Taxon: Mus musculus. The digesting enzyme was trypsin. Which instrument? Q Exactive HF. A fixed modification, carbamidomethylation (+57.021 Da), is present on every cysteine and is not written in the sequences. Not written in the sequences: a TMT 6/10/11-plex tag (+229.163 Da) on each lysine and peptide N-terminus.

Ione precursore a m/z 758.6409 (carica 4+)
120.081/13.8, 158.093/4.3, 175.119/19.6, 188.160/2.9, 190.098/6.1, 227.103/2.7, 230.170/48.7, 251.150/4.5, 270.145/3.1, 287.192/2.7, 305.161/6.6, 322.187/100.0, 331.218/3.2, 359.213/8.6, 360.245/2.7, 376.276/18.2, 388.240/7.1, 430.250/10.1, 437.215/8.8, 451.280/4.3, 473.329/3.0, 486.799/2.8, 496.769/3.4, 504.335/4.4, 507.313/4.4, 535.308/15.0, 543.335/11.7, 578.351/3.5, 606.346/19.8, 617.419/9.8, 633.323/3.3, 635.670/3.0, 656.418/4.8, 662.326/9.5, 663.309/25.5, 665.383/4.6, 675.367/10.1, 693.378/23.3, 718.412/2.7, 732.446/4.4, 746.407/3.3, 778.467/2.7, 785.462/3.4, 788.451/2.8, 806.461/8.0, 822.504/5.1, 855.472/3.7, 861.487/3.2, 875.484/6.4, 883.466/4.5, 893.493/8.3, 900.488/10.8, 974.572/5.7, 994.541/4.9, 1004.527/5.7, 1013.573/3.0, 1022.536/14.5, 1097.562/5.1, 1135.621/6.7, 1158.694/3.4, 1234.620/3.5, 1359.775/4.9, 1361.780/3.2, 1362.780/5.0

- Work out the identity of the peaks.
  {"y2": 322.187, "intact tag": 230.170, "y5": 663.309, "b5": 693.378, "b4": 606.346, "y1": 175.119, "b3": 535.308, "b8": 1022.536, "F immonium": 120.081, "b5-H2O": 675.367, "y3": 437.215, "b7": 893.493, "b6": 806.461, "b2": 388.240, "b9": 1135.621, "y2-NH3": 305.161, "b7-H2O": 875.484, "b8-H2O": 1004.527, "a8": 994.541, "a5": 665.383, "int LH": 251.150, "a3": 507.313, "y1-NH3": 158.093, "a4": 578.351, "int CDK": 633.323, "int CDKL": 746.407, "b13^3+": 635.670, "b6-H2O": 788.451, "b1": 287.192, "a6": 778.467, "a2": 360.245, "int PE": 227.103}

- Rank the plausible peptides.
  * GTFASLSELHCDKLHVDPEN(+0.98)FR (prob. 99%)

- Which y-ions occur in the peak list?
  y1, y2, y3 and y5.

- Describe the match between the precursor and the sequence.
  Theoretical m/z = 758.6392, thus error = +2.3 ppm.

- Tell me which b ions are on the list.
  b1, b2, b3, b4, b5, b6, b7, b8, b9 and b13.